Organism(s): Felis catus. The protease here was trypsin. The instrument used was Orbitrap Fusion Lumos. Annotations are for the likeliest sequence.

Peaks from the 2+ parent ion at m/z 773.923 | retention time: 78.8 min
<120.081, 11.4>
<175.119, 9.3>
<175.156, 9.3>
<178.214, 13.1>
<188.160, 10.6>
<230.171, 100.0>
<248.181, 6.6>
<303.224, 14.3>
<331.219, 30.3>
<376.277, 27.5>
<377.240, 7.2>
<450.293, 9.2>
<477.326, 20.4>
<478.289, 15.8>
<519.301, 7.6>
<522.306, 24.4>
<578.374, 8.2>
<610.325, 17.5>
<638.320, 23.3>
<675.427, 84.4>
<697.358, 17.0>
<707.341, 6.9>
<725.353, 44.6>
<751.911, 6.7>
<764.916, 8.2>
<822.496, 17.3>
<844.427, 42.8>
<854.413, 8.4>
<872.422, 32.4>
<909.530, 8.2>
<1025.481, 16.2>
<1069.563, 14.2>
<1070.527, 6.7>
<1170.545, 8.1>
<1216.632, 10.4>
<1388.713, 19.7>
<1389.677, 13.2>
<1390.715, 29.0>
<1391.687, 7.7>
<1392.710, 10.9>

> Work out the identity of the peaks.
[(376.277, "y_1"), (477.326, "y_2"), (578.374, "y_3"), (675.427, "y_4"), (822.496, "y_5"), (909.530, "y_6"), (1069.563, "y_7"), (1216.632, "y_8"), (331.219, "b_1"), (478.289, "b_2"), (638.320, "b_3"), (725.353, "b_4"), (872.422, "b_5"), (1070.527, "b_7"), (707.341, "b_4-H2O"), (854.413, "b_5-H2O"), (303.224, "a_1"), (450.293, "a_2"), (610.325, "a_3"), (697.358, "a_4"), (844.427, "a_5"), (764.916, "precursor-H2O(2+)"), (120.081, "immonium F"), (230.171, "tag ion")]

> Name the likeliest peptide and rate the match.
(+229.16)-TFC(+57.02)SFPTTK(+229.16) (firm)

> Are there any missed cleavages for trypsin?
There are none.

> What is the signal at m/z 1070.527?
What appears at m/z 1070.527 is b_7, namely the first 7 residues (TFCSFPT), charge 1+.

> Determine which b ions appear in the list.
b1, b2, b3, b4, b5 and b7.